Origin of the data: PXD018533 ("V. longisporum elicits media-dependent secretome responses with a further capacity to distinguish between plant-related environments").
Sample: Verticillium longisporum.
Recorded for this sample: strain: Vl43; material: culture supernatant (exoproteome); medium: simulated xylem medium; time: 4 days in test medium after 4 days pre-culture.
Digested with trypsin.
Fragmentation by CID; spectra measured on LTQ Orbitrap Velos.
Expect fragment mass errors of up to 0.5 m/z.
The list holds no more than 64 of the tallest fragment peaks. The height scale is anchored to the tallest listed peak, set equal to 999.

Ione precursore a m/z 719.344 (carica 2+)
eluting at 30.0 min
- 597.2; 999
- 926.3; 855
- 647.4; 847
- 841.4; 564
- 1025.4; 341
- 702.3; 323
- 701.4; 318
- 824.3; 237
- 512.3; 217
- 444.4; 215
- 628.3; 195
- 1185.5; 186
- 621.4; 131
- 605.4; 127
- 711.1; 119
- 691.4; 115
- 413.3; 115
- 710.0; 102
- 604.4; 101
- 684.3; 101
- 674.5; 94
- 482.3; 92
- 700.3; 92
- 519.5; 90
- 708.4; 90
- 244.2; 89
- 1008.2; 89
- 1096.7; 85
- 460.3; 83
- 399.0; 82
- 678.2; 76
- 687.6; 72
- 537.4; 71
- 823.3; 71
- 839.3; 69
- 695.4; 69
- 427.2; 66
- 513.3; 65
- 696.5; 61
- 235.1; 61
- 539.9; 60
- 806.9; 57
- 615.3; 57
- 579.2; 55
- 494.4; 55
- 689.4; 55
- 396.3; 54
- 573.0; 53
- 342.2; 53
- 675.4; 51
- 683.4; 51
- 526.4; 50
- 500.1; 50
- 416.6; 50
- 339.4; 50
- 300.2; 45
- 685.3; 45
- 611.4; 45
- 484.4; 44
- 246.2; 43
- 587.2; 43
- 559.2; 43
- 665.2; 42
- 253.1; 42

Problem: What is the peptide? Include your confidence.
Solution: LDLAVSNQPSC[+57.0215]PH
Posterior probability: 99%

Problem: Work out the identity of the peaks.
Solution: 235.1: y2-H2O+, 253.1: y2+, 342.2: b3+, 413.3: b4+, 484.4: a5+, 494.4: b5-H2O+, 500.1: y4+, 512.3: b5+, 579.2: y5-H2O+, 597.2: y5+, 605.4: y11++, 695.4: b7-H2O+, 711.1: p-NH3++, 824.3: b8-NH3+, 839.3: y7+, 841.4: b8+, 926.3: y8+, 1025.4: y9+, 1185.5: b11+

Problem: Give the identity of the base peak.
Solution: For m/z 597.2, the assignment is y5+: the last 5 residues (PSCPH), charge 1+.

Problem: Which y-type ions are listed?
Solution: y2, y4, y5, y7, y8, y9 and y11.